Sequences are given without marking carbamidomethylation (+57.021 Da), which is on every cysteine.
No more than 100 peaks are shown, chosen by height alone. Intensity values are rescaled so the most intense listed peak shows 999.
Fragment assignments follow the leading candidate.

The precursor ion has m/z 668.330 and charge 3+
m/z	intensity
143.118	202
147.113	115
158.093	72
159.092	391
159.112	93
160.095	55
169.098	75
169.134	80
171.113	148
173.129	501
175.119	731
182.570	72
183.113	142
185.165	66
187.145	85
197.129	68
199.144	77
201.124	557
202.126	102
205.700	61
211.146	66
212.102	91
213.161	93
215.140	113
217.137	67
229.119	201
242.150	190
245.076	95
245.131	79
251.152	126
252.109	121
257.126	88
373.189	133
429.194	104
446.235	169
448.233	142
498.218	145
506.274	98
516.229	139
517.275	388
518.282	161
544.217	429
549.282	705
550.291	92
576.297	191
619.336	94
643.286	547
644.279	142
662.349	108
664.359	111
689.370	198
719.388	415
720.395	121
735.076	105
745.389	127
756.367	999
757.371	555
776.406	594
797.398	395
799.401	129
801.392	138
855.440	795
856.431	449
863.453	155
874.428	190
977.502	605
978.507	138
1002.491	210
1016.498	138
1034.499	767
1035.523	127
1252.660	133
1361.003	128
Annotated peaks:
| m/z | ion |
|---|---|
| 175.119 | y(1) |
| 448.233 | y(4) |
| 549.282 | y(5) |
| 719.388 | y(7) |
| 776.406 | y(8) |
| 863.453 | y(9) |
| 1034.499 | y(12) |
| 252.109 | b(2) |
| 544.217 | b(4) |
| 643.286 | b(5) |
| 756.367 | b(6) |
| 855.440 | b(7) |
| 158.093 | y(1)-NH3 |
| 1016.498 | y(12)-H2O |
| 143.118 | int(LG-CO) |
| 171.113 | int(LG) |
| 185.165 | int(VL-CO) |
| 187.145 | int(IT-CO) |
| 197.129 | int(IT-H2O) |
| 201.124 | int(EV-CO) |
| 213.161 | int(VL) |
| 215.140 | int(IT) |
| 229.119 | int(EV) |
| 202.126 | int(EV-CO)+i |
| 720.395 | y(7)+i |
| 757.371 | b(6)+i |
Likeliest peptide: NHYEVLVLGGGSGGITMAAR isolated at M+1, probability 0.90
Mods: none; Elemental formula: C86H140N26O27S; Cleavages seen: 12 of 19; From protein: Sulfide:quinone oxidoreductase, mitochondrial (SQOR, Q9Y6N5); Protein positions: 42-61; Organism: Homo sapiens; Residues the ladder does not order: N1-H2, Y3-E4, G14-I15, M17-A19

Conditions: Organism(s): Homo sapiens. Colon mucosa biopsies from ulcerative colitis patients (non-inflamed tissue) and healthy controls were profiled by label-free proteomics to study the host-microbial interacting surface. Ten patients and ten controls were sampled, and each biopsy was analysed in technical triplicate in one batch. Recorded for this sample: material: colon mucosa biopsy (sigmoid); clinical group: healthy control; method: nanoLC C18, Q Exactive Plus, positive DDA, label-free. Digestion was done with trypsin. Fragment ions were generated by HCD.